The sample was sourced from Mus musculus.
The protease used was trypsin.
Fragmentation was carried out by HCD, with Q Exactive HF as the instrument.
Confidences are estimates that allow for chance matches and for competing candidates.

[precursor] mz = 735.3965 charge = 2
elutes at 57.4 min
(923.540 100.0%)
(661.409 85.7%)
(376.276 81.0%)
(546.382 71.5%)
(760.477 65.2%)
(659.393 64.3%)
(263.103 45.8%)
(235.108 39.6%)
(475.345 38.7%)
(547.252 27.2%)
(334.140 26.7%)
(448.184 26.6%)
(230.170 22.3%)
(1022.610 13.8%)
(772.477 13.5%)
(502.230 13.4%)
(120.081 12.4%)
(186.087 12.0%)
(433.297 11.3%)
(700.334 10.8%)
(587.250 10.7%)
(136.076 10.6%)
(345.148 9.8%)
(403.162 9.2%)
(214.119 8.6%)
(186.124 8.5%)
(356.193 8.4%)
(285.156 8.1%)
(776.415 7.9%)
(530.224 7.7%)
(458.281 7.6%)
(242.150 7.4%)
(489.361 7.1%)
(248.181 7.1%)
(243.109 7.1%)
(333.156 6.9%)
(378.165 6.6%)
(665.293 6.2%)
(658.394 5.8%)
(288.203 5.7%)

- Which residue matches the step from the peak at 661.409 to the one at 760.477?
  A residue mass of 99.068, that of valine (V), matches the observed gap of 99.068.

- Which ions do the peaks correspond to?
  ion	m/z
y1 +K(+229.16)	376.276
y2 +V	475.345
y3 +A	546.382
y4 +D	661.409
y5 +V	760.477
y6 +Y	923.540
y7 +V	1022.610
b2 +DF	263.103
b3 +A	334.140
b4 +N	448.184
b5 +V	547.252
b5-NH3	530.224
a2	235.108
AN internal	186.087
NV-CO internal	186.124
NV internal	214.119
ANV internal	285.156
FAN internal	333.156
YVD internal	378.165
imm. F	120.081
imm. Y	136.076
cleaved tag	230.170

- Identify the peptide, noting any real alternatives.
    DFANVYVDAVK(+229.16), probability 99%

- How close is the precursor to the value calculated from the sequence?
  +1.3 ppm, based on a calculated m/z of 735.3955.

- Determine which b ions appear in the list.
  b2, b3, b4 and b5.

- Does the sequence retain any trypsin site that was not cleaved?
  None present.

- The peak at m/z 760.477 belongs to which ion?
  m/z 760.477 represents y5, namely the last 5 residues (VDAVK), charge 1+.